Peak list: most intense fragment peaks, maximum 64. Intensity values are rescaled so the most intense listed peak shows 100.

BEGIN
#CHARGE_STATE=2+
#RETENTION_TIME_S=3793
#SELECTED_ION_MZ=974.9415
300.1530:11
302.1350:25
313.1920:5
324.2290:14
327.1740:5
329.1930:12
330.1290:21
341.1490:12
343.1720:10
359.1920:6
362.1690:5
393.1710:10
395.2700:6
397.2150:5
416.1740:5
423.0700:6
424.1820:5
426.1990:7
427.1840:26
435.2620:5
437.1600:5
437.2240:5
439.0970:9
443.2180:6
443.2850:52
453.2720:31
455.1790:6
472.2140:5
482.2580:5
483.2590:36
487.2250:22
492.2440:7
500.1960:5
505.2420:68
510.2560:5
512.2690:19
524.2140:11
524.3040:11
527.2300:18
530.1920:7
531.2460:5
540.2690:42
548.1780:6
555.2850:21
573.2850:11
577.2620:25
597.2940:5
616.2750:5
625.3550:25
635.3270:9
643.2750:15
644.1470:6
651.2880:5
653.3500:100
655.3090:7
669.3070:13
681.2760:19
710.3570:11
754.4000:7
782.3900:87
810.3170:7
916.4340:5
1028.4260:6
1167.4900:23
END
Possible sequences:
#1 AEEPLIEPLM[Oxidation]EPEGESY (prob. 0.99)
Modified residues: oxidation on M10
Calculated monoisotopic mass: 1947.8659 Da
Protein match: Beta-synuclein (Cadr_000025806, A0A5N4CLT3)
Position in protein: 89-105
Species: Camelus dromedarius
Residues whose order the peaks leave open: A1-E3, P8-M10, P12-E13, G14-Y17
Identified fragments: a_3 302.1350, internal PLI 324.2290, b_3 330.1290, b_4 427.1840, y_4-H2O 437.1600, internal EPLI 453.2720, y_4 455.1790, internal EPLM[Oxidation] 487.2250, internal PEGES 500.1960, a_5 512.2690, b_5 540.2690, a_6 625.3550, b_6 653.3500, y_6 681.2760, a_7 754.4000, b_7 782.3900, y_7 810.3170, y_10 1167.4900

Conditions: Material from Camelus dromedarius was analysed. Conditions of this sample: run type: fraction series; material: supraoptic nucleus; setting: winter; extract: aqueous 2,5-dihydroxybenzoic acid extract, C18 HPLC fraction. The samples were not digested with a protease. The peptides were measured on impact HD.